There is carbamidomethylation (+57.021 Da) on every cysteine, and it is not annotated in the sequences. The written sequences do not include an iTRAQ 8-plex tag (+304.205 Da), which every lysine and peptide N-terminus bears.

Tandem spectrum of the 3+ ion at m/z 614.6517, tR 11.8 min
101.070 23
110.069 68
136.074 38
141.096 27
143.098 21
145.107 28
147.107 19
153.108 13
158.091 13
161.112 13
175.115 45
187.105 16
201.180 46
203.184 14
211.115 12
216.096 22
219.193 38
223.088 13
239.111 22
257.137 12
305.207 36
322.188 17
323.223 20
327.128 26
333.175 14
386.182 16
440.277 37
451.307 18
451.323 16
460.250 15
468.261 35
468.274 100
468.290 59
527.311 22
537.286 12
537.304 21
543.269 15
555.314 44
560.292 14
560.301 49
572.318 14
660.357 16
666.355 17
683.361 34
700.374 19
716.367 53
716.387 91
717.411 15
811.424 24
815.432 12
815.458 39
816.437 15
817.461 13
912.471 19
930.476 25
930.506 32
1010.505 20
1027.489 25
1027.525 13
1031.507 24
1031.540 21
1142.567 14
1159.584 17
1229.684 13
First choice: YSQQTDVGVTHFR, 99%
Mods: only the fixed ones
Formula: C74[13C]7H124N23[15N]O25
Monoisotopic mass: 1840.9375 Da
Explained intensity: 47%
Backbone bonds with an ion: 9 of 12
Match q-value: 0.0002
From protein: MPN domain-containing protein (Ahy_A07g037399, A0A445CIN5)
Location: 1360-1372
Species: Arachis hypogaea
Precursor neutral mass: 1840.933 Da
Order taken from the database: G8-V9, T10-H11, F12-R13
Peaks accounted for: {"imm Q": 101.070, "imm H": 110.069, "imm Y": 136.074, "y1-NH3": 158.091, "internal-SQ": 216.096, "internal-TH": 239.111, "y2": 322.188, "internal-THF": 386.182, "a1": 440.277, "b1": 468.274, "a2": 527.311, "b2-H2O": 537.304, "y4-NH3": 543.269, "b2": 555.314, "y4": 560.292, "b3": 683.361, "y6": 716.387, "b4": 811.424, "y7": 815.458, "b5": 912.471, "y8": 930.476, "b6": 1027.489, "y9": 1031.540, "y10-NH3": 1142.567, "y10": 1159.584}

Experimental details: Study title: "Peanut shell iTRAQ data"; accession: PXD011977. Species sampled: Arachis hypogaea. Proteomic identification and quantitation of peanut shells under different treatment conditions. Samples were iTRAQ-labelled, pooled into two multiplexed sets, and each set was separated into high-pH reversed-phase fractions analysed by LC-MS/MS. Conditions of this sample: run type: fraction series; material: shell; extract: high-pH reversed-phase peptide fraction; itraq channels: mixed treatment conditions. Protease used: trypsin. The mass spectrometer used for acquisition was TripleTOF 5600.